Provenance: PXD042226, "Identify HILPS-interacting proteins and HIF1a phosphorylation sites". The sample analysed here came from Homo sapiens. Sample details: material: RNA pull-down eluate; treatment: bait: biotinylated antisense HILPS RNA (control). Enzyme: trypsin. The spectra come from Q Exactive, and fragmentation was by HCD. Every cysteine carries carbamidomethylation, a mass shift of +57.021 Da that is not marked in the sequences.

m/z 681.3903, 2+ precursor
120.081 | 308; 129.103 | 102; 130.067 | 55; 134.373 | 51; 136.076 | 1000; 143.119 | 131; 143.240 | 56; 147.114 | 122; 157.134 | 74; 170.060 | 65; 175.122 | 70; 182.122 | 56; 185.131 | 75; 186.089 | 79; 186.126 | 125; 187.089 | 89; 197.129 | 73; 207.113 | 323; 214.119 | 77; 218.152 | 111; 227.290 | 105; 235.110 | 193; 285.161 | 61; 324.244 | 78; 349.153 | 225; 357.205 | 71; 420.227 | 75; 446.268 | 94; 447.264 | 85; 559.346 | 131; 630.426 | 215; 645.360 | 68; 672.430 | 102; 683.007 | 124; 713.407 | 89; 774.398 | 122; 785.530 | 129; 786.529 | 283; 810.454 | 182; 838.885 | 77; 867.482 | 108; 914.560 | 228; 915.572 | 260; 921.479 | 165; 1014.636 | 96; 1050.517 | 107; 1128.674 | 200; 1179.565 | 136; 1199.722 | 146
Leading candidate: YANVELILDIAK (very strong)
PTMs: none | Monoisotopic mass: 1360.7602 Da | Bonds covered: 9 of 11 | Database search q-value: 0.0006 | From protein: Acetyl-CoA carboxylase 1 (ACACA, Q13085) | Species: Homo sapiens | Precursor neutral mass: 1360.766 Da | Cleavage: one end was not made by the enzyme | Residues the ladder does not order: Y1-A2, D9-I10
Marked peaks: 129.103: y1-H2O | 136.076: Imm-Y | 147.114: y1 | 207.113: a2 | 218.152: y2 | 235.110: b2 | 349.153: b3 | 446.268: y4 | 559.346: y5 | 672.430: y6 | 785.530: y7 | 914.560: y8 | 915.572: y8 iso1